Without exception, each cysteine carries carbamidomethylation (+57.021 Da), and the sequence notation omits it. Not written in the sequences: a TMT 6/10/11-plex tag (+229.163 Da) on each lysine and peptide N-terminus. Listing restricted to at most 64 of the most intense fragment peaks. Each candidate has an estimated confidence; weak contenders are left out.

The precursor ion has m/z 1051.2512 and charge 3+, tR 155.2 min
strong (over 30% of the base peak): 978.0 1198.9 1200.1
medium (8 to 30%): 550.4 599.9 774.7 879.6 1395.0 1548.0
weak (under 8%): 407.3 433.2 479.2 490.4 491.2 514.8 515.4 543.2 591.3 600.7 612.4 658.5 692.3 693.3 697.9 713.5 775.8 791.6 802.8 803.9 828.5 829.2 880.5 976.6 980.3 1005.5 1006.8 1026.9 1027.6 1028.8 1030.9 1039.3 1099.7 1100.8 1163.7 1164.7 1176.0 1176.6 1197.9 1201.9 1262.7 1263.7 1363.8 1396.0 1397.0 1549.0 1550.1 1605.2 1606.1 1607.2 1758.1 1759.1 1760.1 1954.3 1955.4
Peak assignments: {"433.2": "y2", "490.4": "y3", "791.6": "y6", "1548.0": "y13", "1758.1": "y15", "879.6": "y15++", "1954.3": "y17", "978.0": "y17++", "612.4": "b4", "1099.7": "b9", "550.4": "b9++", "1198.9": "b10", "599.9": "b10++", "1395.0": "b12", "1605.2": "b14", "774.7": "y13++ or y6-NH3", "491.2": "y3 isotope", "1100.8": "b9 isotope", "1396.0": "b12 isotope", "1549.0": "y13 isotope", "1606.1": "b14 isotope", "1955.4": "y17 isotope"}
First choice: ILGVTDEAAVPVPIPGCEVDVVTTGGK (99%)
Mods: only the fixed ones; Chemical formula: C134[13C]8H237N31[15N]2O44S; Precursor error: +2.1 ppm; Matched intensity: 73%; Bonds covered: 8 of 26; From protein: 4-alpha-glucanotransferase (PAPYR_3605, A0ABQ8UQA7); Residues: 141-167; Precursor neutral mass: 3150.732 Da; Stretches of unproven order: I1-V4, T5-A9, P11-V12, P13-I14, P15-V21, V22-T24, G26-K27

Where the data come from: Species sampled: Paratrimastix pyriformis. Sample details: material: cells; tmt channels: differential centrifugation subcellular fractions (LOPIT). The enzyme used for digestion was trypsin. The instrument in this experiment was Orbitrap Fusion; ions were fragmented by CID. Fragment tolerance: 0.5 m/z.